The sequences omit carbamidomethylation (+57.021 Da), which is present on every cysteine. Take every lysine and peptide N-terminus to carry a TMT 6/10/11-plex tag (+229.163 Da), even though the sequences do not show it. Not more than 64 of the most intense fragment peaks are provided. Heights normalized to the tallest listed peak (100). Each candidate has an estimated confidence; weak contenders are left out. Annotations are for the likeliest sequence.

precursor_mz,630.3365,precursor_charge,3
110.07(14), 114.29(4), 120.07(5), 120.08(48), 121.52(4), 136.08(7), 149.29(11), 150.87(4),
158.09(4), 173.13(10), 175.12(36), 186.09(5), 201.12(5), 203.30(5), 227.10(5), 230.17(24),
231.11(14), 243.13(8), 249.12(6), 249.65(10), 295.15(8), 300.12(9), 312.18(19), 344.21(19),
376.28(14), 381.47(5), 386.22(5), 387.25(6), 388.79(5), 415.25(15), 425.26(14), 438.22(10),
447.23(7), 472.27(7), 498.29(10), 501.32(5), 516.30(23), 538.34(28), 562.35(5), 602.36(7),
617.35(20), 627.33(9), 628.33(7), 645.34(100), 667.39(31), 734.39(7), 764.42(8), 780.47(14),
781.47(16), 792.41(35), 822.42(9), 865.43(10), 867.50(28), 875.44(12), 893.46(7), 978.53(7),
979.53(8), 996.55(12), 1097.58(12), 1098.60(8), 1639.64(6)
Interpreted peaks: 175.12: y1; 312.18: y2; 425.26: y3; 538.34: y4; 667.39: y5; 780.47: y6; 867.50: y7; 996.55: y8; 1097.58: y9; 344.21: b1; 415.25: b2; 516.30: b3; 645.34: b4; 792.41: b5; 893.46: b6; 158.09: y1-NH3; 295.15: y2-NH3; 978.53: y8-H2O; 979.53: y8-NH3; 498.29: b3-H2O; 627.33: b4-H2O; 875.44: b6-H2O; 387.25: a2; 617.35: a4; 173.13: int(SL-CO); 201.12: int(SL); 231.11: int(FT-H2O); 243.13: int(LE); 249.12: int(FT); 110.07: imm H; 120.08: imm F; 230.17: tag ion
Proposed sequence: NATEFTESLELLHR
Conf.: 99%
Calculated mass: 1887.9893 Da
Precursor error: -0.9 ppm
Bonds covered: 13 of 13
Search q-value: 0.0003
Measured neutral mass: 1887.988 Da

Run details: The study's record names Homo sapiens and Mus musculus. The sample: method: TMT isobaric labelling, high pH reversed-phase fractionation, nanoLC-MS/MS DDA; fraction: fraction 10. Protease: trypsin. The spectra were recorded with HCD fragmentation.